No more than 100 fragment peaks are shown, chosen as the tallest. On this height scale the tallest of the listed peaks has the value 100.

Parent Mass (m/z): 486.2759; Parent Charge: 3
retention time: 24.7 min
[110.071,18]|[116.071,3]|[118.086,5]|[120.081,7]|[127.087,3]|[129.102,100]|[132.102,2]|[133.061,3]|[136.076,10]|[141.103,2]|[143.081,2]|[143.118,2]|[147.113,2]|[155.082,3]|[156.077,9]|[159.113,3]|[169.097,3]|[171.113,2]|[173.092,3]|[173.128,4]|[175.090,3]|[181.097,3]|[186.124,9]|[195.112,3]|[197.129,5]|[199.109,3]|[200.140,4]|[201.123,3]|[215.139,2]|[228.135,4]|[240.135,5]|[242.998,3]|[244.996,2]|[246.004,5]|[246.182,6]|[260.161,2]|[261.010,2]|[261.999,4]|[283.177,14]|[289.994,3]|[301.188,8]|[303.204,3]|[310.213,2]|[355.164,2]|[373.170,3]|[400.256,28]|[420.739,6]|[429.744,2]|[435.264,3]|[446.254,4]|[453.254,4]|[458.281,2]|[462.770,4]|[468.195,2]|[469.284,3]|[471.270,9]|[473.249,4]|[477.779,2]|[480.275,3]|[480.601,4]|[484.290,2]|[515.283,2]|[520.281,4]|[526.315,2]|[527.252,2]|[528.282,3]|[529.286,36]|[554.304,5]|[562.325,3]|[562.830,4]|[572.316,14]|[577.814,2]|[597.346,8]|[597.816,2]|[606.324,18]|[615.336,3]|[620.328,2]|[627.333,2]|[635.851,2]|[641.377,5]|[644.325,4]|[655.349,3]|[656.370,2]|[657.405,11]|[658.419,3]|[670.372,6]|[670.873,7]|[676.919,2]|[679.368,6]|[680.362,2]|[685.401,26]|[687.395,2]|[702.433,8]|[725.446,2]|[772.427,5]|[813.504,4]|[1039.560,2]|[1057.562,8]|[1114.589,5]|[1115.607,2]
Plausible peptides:
* NRTVTLKEDPGKV (0.99)
Elemental formula: C62H109N19O21
Calculated monoisotopic mass: 1455.8045 Da
Precursor error: +0.9 ppm
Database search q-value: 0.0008
Neutral mass: 1455.806 Da
Residues the ladder does not order: N1-V4
Marked peaks:
- 118.086: y1
- 246.182: y2
- 303.204: y3
- 400.256: y4
- 515.283: y5
- 644.325: y6
- 772.427: y7
- 471.270: b4
- 572.316: b5
- 685.401: b6
- 813.504: b7
- 1057.562: b9
- 529.286: b9++
- 577.814: b10++
- 606.324: b11++
- 670.372: b12++
- 453.254: b4-H2O
- 554.304: b5-H2O
- 462.770: b8-H2O++
- 1039.560: b9-H2O
- 520.281: b9-H2O++
- 597.816: b11-NH3++
- 657.405: a6
- 480.275: precursor-H2O+++
- 480.601: precursor-NH3+++
- 283.177: int PGK
- 355.164: int KED-H2O
- 373.170: int KED
- 670.873: b12++ isotope

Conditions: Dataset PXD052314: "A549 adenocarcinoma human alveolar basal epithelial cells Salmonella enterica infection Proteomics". Species listed for the study: Escherichia coli and Homo sapiens. The study asks whether proteasome-derived peptides act as antimicrobial defense peptides and how proteasome composition changes during bacterial infection. A549 lung epithelial cells were infected with Salmonella enterica for 1 or 4 hours in triplicate and analysed by whole-cell shotgun proteomics, peptidomics of proteasome-derived peptides (MAPP) and proteasome pull-down proteomics. Recorded for this sample: strain: A549; material: cells. The peptides were measured without protease digestion. Spectra were acquired by HCD fragmentation; the instrument was Orbitrap Exploris 480.